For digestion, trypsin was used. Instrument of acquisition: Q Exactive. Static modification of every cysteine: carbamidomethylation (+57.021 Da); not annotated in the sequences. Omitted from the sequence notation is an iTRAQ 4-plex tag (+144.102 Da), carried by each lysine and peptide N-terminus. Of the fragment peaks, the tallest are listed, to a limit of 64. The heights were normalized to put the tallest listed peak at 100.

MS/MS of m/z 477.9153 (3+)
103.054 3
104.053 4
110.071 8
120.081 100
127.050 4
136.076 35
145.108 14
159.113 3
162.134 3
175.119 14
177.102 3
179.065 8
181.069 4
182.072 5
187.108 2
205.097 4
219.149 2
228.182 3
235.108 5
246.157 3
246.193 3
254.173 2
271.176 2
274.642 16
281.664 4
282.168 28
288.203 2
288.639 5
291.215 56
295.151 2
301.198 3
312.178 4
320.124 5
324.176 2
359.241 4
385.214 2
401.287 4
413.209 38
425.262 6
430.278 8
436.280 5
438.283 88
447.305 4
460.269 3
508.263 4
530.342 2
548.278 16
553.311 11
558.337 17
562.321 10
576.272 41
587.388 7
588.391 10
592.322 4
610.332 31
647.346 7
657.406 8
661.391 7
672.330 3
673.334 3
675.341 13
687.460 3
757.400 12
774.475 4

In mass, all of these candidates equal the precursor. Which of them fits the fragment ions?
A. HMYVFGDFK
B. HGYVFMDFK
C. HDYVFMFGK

Option A. Matching b and y ions: 10 for A, 4 for B and 2 for C.

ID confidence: near certain
Ion assignments:
120.081: F immonium
438.283: y2
291.215: y1
576.272: b3
413.209: b2
136.076: Y immonium
610.332: y4
282.168: b1
548.278: a3
145.108: intact tag
675.341: b4
757.400: y5
553.311: y3
110.071: H immonium
647.346: a4
320.124: FGD internal
288.639: b3++
205.097: FG internal
592.322: y4-H2O
104.053: M immonium
177.102: FG-CO internal
385.214: a2
254.173: a1